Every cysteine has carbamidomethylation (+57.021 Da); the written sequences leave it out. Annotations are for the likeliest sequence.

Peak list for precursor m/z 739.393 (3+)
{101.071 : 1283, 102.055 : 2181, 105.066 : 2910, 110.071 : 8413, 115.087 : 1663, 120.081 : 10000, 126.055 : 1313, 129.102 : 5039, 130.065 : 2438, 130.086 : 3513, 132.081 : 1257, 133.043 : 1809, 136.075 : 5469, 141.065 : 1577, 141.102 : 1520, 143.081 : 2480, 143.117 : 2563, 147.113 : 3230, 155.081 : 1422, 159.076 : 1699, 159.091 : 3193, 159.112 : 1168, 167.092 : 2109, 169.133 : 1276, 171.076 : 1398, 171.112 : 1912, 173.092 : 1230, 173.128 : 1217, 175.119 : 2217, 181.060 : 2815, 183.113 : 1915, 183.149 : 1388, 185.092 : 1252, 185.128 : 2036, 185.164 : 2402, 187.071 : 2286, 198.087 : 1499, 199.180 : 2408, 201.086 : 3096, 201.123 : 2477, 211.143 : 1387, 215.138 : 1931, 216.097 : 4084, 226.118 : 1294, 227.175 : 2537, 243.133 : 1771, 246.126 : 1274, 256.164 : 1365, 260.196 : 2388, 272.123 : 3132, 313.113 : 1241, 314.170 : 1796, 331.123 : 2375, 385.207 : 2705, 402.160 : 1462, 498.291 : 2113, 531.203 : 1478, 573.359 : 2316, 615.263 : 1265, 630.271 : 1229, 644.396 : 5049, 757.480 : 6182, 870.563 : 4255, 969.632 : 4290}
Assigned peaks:
mz,ion
101.07,imm Q
102.06,imm E
129.10,y1-18
130.09,y1-17
147.11,y1
198.09,b2-18
216.10,b2
256.16,int LAA
260.20,y2
272.12,int VGD
313.11,b3-18
314.17,int AEL
331.12,b3
385.21,int LAAE
402.16,b4
531.20,b5
573.36,y5
630.27,b6
644.40,y6
757.48,y7
870.56,y8
969.63,y9
Leading candidate: SQDAEVGDGTTSVVILAAELLK (confidence 99%)
Modifications: none; Intensity explained: 39%; Backbone bonds with an ion: 12 of 21; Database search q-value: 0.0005; Residues the ladder does not order: S1-Q2, G7-V13, A18-L20

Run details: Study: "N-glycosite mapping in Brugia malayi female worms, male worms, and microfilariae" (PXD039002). Sample from Brugia malayi. Worm lysis in SDS/DTT, FASP trypsin digestion, optional Fbs1-GYR N-glycopeptide enrichment, PNGase F deglycosylation in 18O water; nanoLC C18 (Aurora 25 cm) 180 min gradient, Q Exactive, top-10 stepped-energy HCD, technical triplicates. Sample conditions: material: microfilariae; time: microfilariae; treatment: PNGase F deglycosylation in 18O water; extract: total tryptic peptides (no enrichment). The protease used was trypsin. These are HCD spectra acquired on Q Exactive.